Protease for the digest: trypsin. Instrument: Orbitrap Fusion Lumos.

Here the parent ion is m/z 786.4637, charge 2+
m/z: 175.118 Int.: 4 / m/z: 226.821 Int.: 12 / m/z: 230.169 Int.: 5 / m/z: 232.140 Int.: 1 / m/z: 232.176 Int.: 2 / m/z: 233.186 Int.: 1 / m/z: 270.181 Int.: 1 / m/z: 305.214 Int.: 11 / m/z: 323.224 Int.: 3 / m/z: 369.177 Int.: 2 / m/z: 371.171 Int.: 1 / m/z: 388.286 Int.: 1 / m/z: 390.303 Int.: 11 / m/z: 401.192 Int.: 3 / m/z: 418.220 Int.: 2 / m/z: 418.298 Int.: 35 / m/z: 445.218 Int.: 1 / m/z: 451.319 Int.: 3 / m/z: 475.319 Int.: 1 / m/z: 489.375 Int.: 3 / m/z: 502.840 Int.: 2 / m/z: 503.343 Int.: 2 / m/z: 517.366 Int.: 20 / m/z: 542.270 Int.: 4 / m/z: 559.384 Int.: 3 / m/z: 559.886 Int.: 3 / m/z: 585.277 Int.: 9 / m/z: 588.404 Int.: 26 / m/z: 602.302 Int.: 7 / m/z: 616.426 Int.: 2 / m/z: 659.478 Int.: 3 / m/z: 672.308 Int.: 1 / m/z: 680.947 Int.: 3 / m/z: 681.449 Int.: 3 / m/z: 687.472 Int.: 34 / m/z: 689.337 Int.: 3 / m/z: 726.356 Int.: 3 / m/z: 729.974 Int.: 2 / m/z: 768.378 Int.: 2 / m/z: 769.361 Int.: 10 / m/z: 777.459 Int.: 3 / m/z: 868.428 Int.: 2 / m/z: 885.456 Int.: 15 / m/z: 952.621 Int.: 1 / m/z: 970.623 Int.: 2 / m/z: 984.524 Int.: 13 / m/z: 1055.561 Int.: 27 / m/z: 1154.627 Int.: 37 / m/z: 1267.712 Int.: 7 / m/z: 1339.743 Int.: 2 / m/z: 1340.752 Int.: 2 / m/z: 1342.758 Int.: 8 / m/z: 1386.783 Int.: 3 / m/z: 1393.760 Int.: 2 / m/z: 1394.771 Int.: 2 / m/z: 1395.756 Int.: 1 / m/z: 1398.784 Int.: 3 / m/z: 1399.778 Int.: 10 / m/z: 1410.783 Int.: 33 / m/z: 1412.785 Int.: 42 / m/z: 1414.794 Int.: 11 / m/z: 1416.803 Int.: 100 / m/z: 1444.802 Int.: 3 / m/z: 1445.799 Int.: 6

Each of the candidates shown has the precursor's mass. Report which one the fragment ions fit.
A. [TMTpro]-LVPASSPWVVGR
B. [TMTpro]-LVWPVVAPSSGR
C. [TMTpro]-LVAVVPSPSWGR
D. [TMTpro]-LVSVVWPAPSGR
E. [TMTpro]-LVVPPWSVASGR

Choice C ([TMTpro]-LVAVVPSPSWGR).

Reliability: 99%
Ions assigned: 175.118 -> y1, 232.140 -> y2, 418.220 -> y3, 602.302 -> y5, 689.337 -> y6, 885.456 -> y8, 984.524 -> y9, 1055.561 -> y10, 1154.627 -> y11, 418.298 -> b1, 517.366 -> b2, 588.404 -> b3, 687.472 -> b4, 970.623 -> b7, 401.192 -> y3-NH3, 585.277 -> y5-NH3, 672.308 -> y6-NH3, 768.378 -> y7-H2O, 769.361 -> y7-NH3, 868.428 -> y8-NH3, 952.621 -> b7-H2O, 390.303 -> a1, 489.375 -> a2, 659.478 -> a4, 777.459 -> precursor-H2O²⁺, 270.181 -> int(VAV), 369.177 -> int(PSPS), 371.171 -> int(PSW), 305.214 -> whole tag